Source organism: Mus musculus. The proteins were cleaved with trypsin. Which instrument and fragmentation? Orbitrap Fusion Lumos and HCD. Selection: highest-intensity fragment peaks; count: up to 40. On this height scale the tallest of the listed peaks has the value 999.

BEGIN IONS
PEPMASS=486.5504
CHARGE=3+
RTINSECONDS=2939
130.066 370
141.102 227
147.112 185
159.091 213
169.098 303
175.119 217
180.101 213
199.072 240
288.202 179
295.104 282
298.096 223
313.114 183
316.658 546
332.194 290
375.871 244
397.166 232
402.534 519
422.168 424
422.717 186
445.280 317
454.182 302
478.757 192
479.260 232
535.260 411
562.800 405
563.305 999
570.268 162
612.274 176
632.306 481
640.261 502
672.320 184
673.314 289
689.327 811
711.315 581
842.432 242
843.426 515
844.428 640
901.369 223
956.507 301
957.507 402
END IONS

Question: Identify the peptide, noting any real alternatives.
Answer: C[+57.0215]HVGWEGPLC[+57.0215]DK, probability 0.99

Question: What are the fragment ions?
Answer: 689.33 -> y6, 316.66 -> y5²⁺, 640.26 -> b5, 632.31 -> y5, 422.17 -> y3, 535.26 -> y4, 454.18 -> b4, 397.17 -> b3, 298.10 -> b2, 159.09 -> imm. W, 147.11 -> y1, 612.27 -> a5